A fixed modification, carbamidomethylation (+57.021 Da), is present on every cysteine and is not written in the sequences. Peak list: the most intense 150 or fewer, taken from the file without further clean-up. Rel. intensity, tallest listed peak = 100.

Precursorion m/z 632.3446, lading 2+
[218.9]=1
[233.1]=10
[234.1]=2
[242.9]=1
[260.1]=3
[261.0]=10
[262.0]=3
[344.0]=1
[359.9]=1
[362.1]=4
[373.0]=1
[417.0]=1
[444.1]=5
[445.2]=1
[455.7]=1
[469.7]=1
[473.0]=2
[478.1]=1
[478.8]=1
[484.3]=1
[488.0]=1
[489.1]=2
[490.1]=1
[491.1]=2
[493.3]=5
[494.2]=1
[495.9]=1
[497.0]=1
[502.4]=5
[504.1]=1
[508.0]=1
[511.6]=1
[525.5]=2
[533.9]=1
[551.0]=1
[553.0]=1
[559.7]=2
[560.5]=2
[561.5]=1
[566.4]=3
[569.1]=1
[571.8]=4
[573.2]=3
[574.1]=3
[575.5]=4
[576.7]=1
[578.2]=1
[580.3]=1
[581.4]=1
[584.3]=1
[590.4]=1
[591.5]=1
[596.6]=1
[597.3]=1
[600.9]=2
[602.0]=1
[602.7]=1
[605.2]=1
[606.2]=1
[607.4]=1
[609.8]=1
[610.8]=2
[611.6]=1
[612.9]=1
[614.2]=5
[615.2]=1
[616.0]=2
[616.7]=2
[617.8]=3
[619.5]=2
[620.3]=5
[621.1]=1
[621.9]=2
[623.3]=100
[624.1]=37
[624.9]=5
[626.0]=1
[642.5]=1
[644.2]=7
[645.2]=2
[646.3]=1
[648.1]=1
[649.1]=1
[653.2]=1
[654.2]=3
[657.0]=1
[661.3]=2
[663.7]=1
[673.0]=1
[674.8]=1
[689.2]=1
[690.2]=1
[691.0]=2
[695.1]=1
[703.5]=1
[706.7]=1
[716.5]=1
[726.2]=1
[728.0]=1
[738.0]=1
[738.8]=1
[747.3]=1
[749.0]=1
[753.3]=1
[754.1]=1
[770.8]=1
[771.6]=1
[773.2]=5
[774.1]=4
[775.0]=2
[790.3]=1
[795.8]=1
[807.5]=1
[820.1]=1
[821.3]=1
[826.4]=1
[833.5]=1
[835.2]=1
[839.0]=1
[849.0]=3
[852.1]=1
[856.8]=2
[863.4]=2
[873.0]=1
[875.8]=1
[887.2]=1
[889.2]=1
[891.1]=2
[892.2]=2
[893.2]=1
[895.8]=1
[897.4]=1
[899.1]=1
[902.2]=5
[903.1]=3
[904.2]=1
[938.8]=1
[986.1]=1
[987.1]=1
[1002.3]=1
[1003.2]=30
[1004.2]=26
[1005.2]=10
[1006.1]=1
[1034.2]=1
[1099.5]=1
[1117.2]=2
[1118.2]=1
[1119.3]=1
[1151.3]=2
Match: IFTEEAEALLK (99%)
Calculated monoisotopic mass: 1262.6758 Da | Precursor mass error: -0.9 ppm | Matched intensity: 45% | Cleavages seen: 8 of 10 | Order taken from the database: A8-L9, L10-K11
Ions assigned: 233.1 a(2), 260.1 y(2), 261.0 b(2), 362.1 b(3), 444.1 y(4), 445.2 y(4) isotope, 491.1 b(4), 573.2 y(5), 575.5 y(10)++, 623.3 p-H2O++, 644.2 y(6), 645.2 y(6) isotope, 773.2 y(7), 902.2 y(8), 903.1 y(8) isotope, 1003.2 y(9)

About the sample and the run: Protease: trypsin. These are CID spectra. Fragments were measured at unit resolution, so match them within 0.5 m/z.